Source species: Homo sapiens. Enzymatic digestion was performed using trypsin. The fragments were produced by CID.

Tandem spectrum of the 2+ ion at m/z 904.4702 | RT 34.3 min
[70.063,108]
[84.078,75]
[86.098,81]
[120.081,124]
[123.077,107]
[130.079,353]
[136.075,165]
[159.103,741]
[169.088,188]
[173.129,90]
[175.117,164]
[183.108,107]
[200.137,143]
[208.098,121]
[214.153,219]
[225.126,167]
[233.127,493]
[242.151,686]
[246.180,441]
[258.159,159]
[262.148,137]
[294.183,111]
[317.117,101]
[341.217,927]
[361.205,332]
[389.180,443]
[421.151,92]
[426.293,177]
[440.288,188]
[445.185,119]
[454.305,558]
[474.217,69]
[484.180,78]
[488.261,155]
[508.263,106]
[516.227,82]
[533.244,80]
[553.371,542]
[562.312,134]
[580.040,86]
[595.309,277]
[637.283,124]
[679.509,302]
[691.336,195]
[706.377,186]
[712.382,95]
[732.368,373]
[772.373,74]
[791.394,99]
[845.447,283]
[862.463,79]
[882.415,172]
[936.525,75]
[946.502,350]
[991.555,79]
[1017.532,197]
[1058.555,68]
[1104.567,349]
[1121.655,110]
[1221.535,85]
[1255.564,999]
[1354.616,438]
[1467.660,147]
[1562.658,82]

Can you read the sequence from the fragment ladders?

Precursor m/z 904.4702, charge 2+, neutral mass 1806.926 Da.

y series, C-terminal residue first, counted from water plus a proton (19.018):
y2 246.180: +227.162 = possibly K + V (order not shown)
y3 361.205: +115.025 = D
y5 595.309: +234.104 = possibly A + Y, or F + S, or H + P (order not shown)
y6 732.368: +137.059 = H
y7 845.447: +113.079 = L/I
y8 946.502: +101.055 = T
y9 1017.532: +71.030 = A
y10 1104.567: +87.035 = S
y11 1255.564: +150.997 = C(+47.98)
y12 1354.616: +99.052 = V
Step from the last y ion to MH+: 453.32 = a gap, left open

b ladder as read from the N-terminus, with a proton (1.007) as the base:
b2 242.151: +241.144 = possibly L/I + Q (order not shown)
b3 341.217: +99.066 = V
b4 454.305: +113.088 = L/I
b5 553.371: +99.066 = V
b(n) 791.394: +238.023 = a gap, left open

That gives (241.144 Da)VLVC[Trioxidation]SATLH(234.104 Da)D(227.162 Da); these steps do not settle the rest. L stands for leucine or isoleucine, which have the same mass.

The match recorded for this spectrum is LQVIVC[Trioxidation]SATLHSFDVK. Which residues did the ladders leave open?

241.144 Da is LQ, whose residues add up to 241.143.
234.104 Da is SF, whose residues add up to 234.100.
227.162 Da is VK, whose residues add up to 227.163.
Its calculated mass is 1806.919 Da, and the precursor gives 1806.926.

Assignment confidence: high, 90%
Fragment ions:
m/z 1255.564: y11+
m/z 341.217: b3+
m/z 242.151: b2+
m/z 454.305: b4+
m/z 553.371: b5+
m/z 246.180: y2+
m/z 1354.616: y12+
m/z 732.368: y6+
m/z 946.502: y8+
m/z 1104.567: y10+
m/z 361.205: y3+
m/z 845.447: y7+
m/z 595.309: y5+
m/z 214.153: a2+
m/z 1017.532: y9+
m/z 440.288: QVIV internal
m/z 225.126: b2-NH3+
m/z 120.081: Imm-F
m/z 791.394: b7+
m/z 86.098: Imm-L/I
m/z 1058.555: b10-H2O+